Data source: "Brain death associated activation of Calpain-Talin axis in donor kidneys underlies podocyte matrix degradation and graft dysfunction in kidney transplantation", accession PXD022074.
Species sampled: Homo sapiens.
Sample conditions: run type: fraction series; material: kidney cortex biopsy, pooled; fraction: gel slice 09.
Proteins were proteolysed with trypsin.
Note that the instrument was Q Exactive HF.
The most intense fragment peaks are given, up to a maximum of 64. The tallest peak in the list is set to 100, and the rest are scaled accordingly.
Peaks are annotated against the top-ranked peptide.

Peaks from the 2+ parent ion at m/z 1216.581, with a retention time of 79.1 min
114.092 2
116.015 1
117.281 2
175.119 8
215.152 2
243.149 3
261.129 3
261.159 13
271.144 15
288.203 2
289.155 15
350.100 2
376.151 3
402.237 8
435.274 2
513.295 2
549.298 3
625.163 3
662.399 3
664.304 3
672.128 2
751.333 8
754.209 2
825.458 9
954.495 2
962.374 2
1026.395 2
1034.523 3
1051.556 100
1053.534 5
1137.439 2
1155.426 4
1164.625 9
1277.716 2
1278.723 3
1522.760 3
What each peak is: 175.119 (y1) | 288.203 (y2) | 435.274 (y3) | 662.399 (y5) | 825.458 (y6) | 954.495 (y7) | 1051.556 (y8) | 1164.625 (y9) | 1277.716 (y10) | 289.155 (b2) | 402.237 (b3) | 664.304 (b5) | 751.333 (b6) | 1026.395 (b8) | 1155.426 (b9) | 1034.523 (y8-NH3) | 271.144 (b2-H2O) | 1137.439 (b9-H2O) | 114.092 (a1) | 261.159 (a2) | 350.100 (internal M(+15.99)DS) | 376.151 (internal IM(+15.99)D) | 1278.723 (y10 isotope)
Match: (+42.01)-VFIM(+15.99)DSC(+57.02)DELIPEYLNFIR [high]
Elemental formula: C110H166N24O34S2
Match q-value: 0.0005
Source protein: Heat shock protein HSP 90-beta (HSP90AB1, P08238)
Species: Homo sapiens
Measured neutral mass: 2431.147 Da
Order not fixed by the main ion series: V1-F2, M4-D5, C7-D8, L15-N16